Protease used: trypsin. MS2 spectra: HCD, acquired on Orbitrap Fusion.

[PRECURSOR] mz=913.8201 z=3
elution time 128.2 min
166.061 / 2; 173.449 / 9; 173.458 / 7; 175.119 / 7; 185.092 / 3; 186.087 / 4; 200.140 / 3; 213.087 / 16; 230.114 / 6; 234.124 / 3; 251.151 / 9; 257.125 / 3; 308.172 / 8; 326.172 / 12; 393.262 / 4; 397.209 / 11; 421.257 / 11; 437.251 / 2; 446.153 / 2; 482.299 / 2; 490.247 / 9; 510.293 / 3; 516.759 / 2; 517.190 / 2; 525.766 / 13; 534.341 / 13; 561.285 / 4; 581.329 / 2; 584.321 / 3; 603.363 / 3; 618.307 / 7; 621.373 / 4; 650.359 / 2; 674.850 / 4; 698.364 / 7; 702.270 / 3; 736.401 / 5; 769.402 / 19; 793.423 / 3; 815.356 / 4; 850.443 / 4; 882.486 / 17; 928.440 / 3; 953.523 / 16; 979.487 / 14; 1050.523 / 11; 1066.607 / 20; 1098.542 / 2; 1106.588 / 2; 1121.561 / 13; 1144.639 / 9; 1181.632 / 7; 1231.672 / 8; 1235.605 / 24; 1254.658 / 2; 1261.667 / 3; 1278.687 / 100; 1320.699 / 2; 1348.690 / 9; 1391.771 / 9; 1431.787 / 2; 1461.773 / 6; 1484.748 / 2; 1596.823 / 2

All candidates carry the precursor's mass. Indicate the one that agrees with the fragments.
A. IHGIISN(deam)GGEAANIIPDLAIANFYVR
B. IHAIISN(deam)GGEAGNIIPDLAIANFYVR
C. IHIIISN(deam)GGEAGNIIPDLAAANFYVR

Answer: A, IHGIISN(deam)GGEAANIIPDLAIANFYVR. Matches among the b and y ions: 30 for A, 19 for B and 7 for C.

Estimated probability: 99%
Assigned peaks: 175.119 y1 | 185.092 int. PD-CO | 186.087 int. AN | 213.087 int. PD | 251.151 b2 | 257.125 int. AAN | 308.172 b3 | 326.172 int. IPD | 393.262 a4 | 397.209 int. PDLA | 421.257 b4 | 437.251 y3 | 490.247 b10 2+ | 510.293 int. PDLAI | 516.759 b11-H2O 2+ | 525.766 b11 2+ | 534.341 b5 | 561.285 b12 2+ | 581.329 int. PDLAIA | 584.321 y4 | 603.363 b6-H2O | 618.307 b13 2+ | 621.373 b6 | 674.850 b14 2+ | 698.364 y5 | 736.401 b7 | 769.402 y6 | 793.423 b8 | 850.443 b9 | 882.486 y7 | 953.523 y8 | 979.487 b10 | 1050.523 b11 | 1066.607 y9 | 1121.561 b12 | 1181.632 y10 | 1235.605 b13 | 1261.667 y11-NH3 | 1278.687 y11 | 1320.699 a14 | 1348.690 b14 | 1391.771 y12 | 1461.773 b15